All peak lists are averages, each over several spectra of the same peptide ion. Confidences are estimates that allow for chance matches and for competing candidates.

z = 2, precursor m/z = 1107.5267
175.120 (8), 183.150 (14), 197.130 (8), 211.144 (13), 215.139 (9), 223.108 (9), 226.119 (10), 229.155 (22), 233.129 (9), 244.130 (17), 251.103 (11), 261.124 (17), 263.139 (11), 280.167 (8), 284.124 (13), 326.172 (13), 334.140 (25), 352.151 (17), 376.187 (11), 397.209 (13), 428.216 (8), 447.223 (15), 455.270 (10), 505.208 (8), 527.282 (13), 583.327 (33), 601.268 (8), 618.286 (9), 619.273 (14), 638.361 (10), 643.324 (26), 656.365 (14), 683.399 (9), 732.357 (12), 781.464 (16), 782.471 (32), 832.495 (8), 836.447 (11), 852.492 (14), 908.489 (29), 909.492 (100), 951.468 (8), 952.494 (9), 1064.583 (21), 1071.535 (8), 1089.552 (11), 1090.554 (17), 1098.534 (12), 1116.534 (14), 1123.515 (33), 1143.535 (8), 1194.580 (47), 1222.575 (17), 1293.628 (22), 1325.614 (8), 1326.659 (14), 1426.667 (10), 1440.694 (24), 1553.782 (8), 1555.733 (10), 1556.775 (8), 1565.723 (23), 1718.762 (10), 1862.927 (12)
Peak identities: y1 +R (175.120), y6 (836.447), y7 +D (951.468), y9 +GD (1123.515), y10 +V (1222.575), y11 +A (1293.628), y12 +F (1440.694), y13 +L (1553.782), prec-18^2 (1098.534)
Peptide matches: {"QN[+0.9840]SQTTLFAVGDDWQAIYR": "90%"}
PTMs: deamidation on N2
Explained intensity: 14%
Bonds covered: 8 of 18
Protein: DNA helicase IV (helD, P15038)
Protein's organism: Escherichia coli
Order not shown by the fragments: Q1-T6, G11-D12, W14-Y18

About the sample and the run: The material is from Escherichia coli. These are HCD spectra.